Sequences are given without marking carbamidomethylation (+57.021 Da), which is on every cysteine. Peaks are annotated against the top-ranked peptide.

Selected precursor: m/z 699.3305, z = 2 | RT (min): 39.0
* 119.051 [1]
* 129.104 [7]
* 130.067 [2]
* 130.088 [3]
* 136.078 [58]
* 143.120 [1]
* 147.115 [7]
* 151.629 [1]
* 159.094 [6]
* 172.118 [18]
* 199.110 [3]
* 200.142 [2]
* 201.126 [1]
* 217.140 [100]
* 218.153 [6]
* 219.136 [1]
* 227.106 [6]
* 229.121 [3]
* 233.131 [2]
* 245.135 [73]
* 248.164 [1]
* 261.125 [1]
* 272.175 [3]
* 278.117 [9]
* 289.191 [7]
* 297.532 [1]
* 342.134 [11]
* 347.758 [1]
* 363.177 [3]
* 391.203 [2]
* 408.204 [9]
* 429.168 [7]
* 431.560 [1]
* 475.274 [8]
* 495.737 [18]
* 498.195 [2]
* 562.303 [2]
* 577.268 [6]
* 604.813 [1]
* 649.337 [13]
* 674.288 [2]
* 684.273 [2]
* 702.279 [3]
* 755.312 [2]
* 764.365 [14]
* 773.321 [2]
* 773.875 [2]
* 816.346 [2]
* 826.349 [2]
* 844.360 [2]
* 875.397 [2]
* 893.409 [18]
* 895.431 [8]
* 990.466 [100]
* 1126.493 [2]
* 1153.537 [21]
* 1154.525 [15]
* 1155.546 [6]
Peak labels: 129.104: y1-H2O | 130.088: y1-NH3 | 136.078: immonium Y | 147.115: y1 | 159.094: immonium W | 199.110: int. PE-CO | 200.142: y2-H2O | 201.126: y2-NH3 | 217.140: a2 | 218.153: y2 | 227.106: int. PE | 233.131: int. YP-CO | 245.135: b2 | 261.125: int. YP | 289.191: y3 | 342.134: int. PED | 408.204: b3 | 429.168: int. PEDS | 475.274: y4 | 495.737: y9++ | 562.303: y5 | 577.268: y10++ | 649.337: y6 | 702.279: int. PEDSSW | 764.365: y7 | 875.397: y8-H2O | 893.409: y8 | 990.466: y9 | 1153.537: y10
Best hit: MLYPEDSSWAAK [very strong]
Modified residues: none
Matched intensity: 84%
Residues the ladder does not order: M1-L2

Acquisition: Taxonomy: Homo sapiens. Fragmentation was done with HCD.